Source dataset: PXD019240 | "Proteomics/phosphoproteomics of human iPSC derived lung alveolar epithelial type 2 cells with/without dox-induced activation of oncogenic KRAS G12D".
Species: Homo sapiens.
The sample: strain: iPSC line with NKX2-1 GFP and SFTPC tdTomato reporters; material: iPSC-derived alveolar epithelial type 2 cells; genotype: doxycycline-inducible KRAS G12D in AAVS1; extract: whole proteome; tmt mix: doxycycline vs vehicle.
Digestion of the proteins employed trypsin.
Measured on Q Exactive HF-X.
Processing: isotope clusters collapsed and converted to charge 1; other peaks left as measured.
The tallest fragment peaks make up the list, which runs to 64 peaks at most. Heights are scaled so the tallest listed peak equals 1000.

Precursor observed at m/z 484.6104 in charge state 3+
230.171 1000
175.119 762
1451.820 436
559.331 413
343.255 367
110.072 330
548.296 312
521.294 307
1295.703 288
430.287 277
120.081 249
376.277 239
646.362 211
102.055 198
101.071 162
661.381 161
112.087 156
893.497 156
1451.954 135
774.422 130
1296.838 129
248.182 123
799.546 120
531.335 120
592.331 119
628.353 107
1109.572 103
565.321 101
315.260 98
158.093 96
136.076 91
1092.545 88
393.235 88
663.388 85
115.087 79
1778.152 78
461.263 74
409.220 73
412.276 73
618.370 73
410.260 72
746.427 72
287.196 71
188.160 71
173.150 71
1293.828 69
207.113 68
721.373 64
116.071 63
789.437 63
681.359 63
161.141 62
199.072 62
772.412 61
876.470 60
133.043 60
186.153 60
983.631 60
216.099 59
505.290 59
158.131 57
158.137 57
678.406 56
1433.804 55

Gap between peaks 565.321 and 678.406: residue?
The step is 113.085; leucine or isoleucine (L/I) has residue mass 113.084 and matches it.

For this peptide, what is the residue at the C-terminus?
Residue: arginine (R).

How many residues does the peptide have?
Number of residues: 10.

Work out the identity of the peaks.
101.071 -> imm Q, 102.055 -> imm E, 112.087 -> imm R-NH3, 120.081 -> imm F, 158.093 -> y(1)-NH3, 175.119 -> y(1), 216.099 -> internal SQ, 230.171 -> intact tag, 315.260 -> a(1), 343.255 -> b(1), 412.276 -> b(2)-H2O, 430.287 -> b(2), 461.263 -> y(3)-NH3, 531.335 -> a(3), 548.296 -> y(4)-NH3, 559.331 -> b(3), 565.321 -> y(4), 618.370 -> a(4), 628.353 -> b(4)-H2O, 646.362 -> b(4), 661.381 -> y(5)-NH3, 678.406 -> y(5), 746.427 -> a(5), 774.422 -> b(5), 789.437 -> y(6)-NH3, 876.470 -> y(7)-NH3, 893.497 -> y(7), 1092.545 -> y(9)-NH3, 1109.572 -> y(9), 1451.820 -> precursor

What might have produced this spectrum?
[+229.1629]-LSESQLSFRR (prob. 99%)

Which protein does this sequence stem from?
RNA-binding protein 14 (RBM14, Q96PK6), residues 617 to 626.

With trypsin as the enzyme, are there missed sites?
The count is 1, after R9.

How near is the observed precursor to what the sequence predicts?
Computed m/z 484.6104, giving -0.1 ppm error.